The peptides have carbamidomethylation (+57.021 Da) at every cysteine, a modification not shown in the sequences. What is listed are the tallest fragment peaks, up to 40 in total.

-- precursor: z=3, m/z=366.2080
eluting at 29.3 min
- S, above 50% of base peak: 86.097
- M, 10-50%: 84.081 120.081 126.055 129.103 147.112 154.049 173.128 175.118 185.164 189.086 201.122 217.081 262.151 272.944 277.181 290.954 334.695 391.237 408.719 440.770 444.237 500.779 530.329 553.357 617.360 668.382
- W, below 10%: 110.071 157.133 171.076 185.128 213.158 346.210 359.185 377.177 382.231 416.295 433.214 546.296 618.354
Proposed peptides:
#1 SEVLDHIKR [99%]
Chemical formula: C47H81N15O15 | Error: -1.4 ppm | Cleavages seen: 6 of 8 | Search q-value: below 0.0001 | Protein: GTP cyclohydrolase 1 (folE, A0ABM5LY39) | Protein positions: 180-188 | Residues whose order the peaks leave open: S1-E2, I7-K8
Annotated peaks: 84.081 = K-NH3 immonium, 86.097 = L/I immonium, 110.071 = H immonium, 175.118 = y1, 185.164 = internal VL-CO, 189.086 = a2, 213.158 = internal VL, 217.081 = b2, 277.181 = y4²⁺, 334.695 = y5²⁺, 382.231 = y6-H2O²⁺, 391.237 = y6²⁺, 416.295 = y3, 440.770 = y7²⁺, 553.357 = y4, 668.382 = y5

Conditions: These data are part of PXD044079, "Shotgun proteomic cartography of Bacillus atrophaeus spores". Origin (species): Bacillus atrophaeus ATCC 9372. Sample conditions: strain: ATCC 9372; material: spores; extract: SDS-PAGE single band, trypsin digest. Enzyme used for proteolysis: trypsin. Run on Q Exactive HF.